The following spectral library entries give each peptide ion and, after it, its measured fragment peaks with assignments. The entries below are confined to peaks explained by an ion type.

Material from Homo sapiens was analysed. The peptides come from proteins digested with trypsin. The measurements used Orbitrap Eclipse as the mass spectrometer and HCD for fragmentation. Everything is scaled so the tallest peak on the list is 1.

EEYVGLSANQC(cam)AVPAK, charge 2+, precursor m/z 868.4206
- 129.101:0.067 (y1-H2O)
- 130.085:0.044 (y1-NH3)
- 136.075:0.474 (immonium Y)
- 147.112:0.109 (y1)
- 169.096:0.057 (int PA)
- 200.138:0.079 (y2-H2O)
- 201.123:0.081 (y2-NH3)
- 218.149:0.116 (y2)
- 231.097:0.143 (a2)
- 241.082:0.116 (b2-H2O)
- 243.106:0.061 (int NQ)
- 259.092:0.491 (b2)
- 315.203:1.000 (y3)
- 404.147:0.147 (b3-H2O)
- 414.275:0.094 (y4)
- 422.158:0.246 (b3)
- 503.209:0.061 (b4-H2O)
- 514.243:0.038 (y10-H2O 2+)
- 560.238:0.101 (b5-H2O)
- 578.240:0.066 (b5)
- 645.326:0.061 (y6)
- 673.323:0.044 (b6-H2O)
- 691.322:0.053 (b6)
- 831.403:0.112 (b8-H2O)
- 887.440:0.146 (y8)
- 958.481:0.154 (y9)
- 1045.506:0.410 (y10)
- 1158.592:0.096 (y11)
- 1215.618:0.504 (y12)
- 1314.671:0.128 (y13)
- 1421.656:0.092 (b13)
ID confidence: firm

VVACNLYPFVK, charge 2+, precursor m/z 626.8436
- 120.081:0.081 (immonium F)
- 129.102:0.094 (y1-H2O)
- 130.086:0.057 (y1-NH3)
- 136.076:0.065 (immonium Y)
- 147.113:0.096 (y1)
- 171.149:0.975 (a2)
- 199.145:0.527 (b2)
- 217.134:0.044 (int PF-CO)
- 218.061:0.044 (int CN)
- 245.129:0.178 (int PF)
- 246.182:0.109 (y2)
- 270.181:0.090 (b3)
- 289.097:0.139 (int ACN)
- 344.199:0.128 (int PFV)
- 373.195:0.033 (b4)
- 388.167:0.026 (int VACN)
- 393.255:0.041 (y3)
- 402.183:0.101 (int ACNL)
- 408.193:0.025 (int YPF)
- 440.748:0.025 (y7 2+)
- 470.208:0.044 (b5-NH3)
- 490.305:0.717 (y4)
- 519.266:0.028 (y9-NH3 2+)
- 600.313:0.031 (b6)
- 653.369:0.319 (y5)
- 763.379:0.029 (b7)
- 880.488:0.175 (y7)
- 983.505:0.272 (y8)
- 1037.513:0.044 (y9-NH3)
- 1054.540:1.000 (y9)
- 1106.566:0.024 (b10)
- 1153.603:0.087 (y10)
ID confidence: firm

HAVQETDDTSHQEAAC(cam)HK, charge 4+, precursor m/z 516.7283
- 129.102:1.000 (y1-H2O)
- 147.113:0.283 (y1)
- 181.108:0.195 (a2)
- 209.104:0.613 (b2)
- 218.620:0.121 (b4 2+)
- 284.176:0.138 (y2)
- 290.162:0.341 (b3-H2O)
- 308.173:0.471 (b3)
- 436.235:0.703 (b4)
- 490.726:0.245 (y8 2+)
- 512.229:0.194 (precursor-H2O 4+)
- 534.244:0.204 (y9 2+)
- 548.250:0.121 (b5-NH3)
- 565.285:0.450 (b5)
- 584.766:0.193 (y10 2+)
- 586.282:0.208 (y5)
- 642.286:0.347 (y11 2+)
- 642.791:0.495 (y11 2+ isotope)
- 699.798:0.876 (y12 2+)
- 715.322:0.193 (y6)
- 741.802:0.205 (y13-NH3 2+)
- 750.330:0.342 (y13 2+)
- 843.382:0.225 (y7)
ID confidence: firm

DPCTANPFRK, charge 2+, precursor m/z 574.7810
- 120.080:0.063 (immonium F)
- 129.101:0.405 (y1-H2O)
- 130.085:0.133 (y1-NH3)
- 147.112:0.147 (y1)
- 185.091:0.348 (a2)
- 213.085:0.260 (b2)
- 303.212:0.143 (y2)
- 316.097:0.141 (b3)
- 399.133:0.080 (b4-H2O)
- 460.182:0.086 (a5)
- 470.171:0.114 (b5-H2O)
- 488.174:0.079 (b5)
- 508.757:0.090 (y9-NH3 2+)
- 517.267:1.000 (y9 2+)
- 530.300:0.118 (y4-NH3)
- 547.333:0.459 (y4)
- 565.779:0.235 (precursor-H2O 2+)
- 644.352:0.140 (y5-NH3)
- 661.373:0.279 (y5)
- 715.384:0.087 (y6-NH3)
- 732.407:0.385 (y6)
- 833.457:0.391 (y7)
- 936.469:0.349 (y8)
ID confidence: firm

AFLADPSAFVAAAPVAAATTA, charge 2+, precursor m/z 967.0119
- 120.080:0.345 (immonium F)
- 173.091:0.185 (y2-H2O)
- 191.115:0.536 (a2)
- 219.113:1.000 (b2)
- 238.117:0.148 (int PSA-H2O)
- 256.130:0.360 (int PSA)
- 268.165:0.920 (int APV)
- 274.143:0.126 (y3-H2O)
- 292.151:0.186 (y3)
- 300.154:0.417 (int LAD)
- 332.198:0.677 (b3)
- 339.205:0.703 (int AAPV)
- 345.184:0.177 (y4-H2O)
- 410.242:0.578 (int PVAAA)
- 502.270:0.212 (int PSAFV)
- 505.270:0.149 (y6)
- 518.261:0.469 (b5)
- 573.306:0.354 (int PSAFVA)
- 684.348:0.126 (b7-H2O)
- 701.387:0.306 (y8)
- 772.429:0.177 (y9)
- 773.387:0.271 (b8)
- 920.458:0.242 (b9)
- 1019.513:0.326 (b10)
- 1090.560:0.257 (b11)
- 1161.590:0.367 (b12)
- 1232.618:0.690 (b13)
ID confidence: firm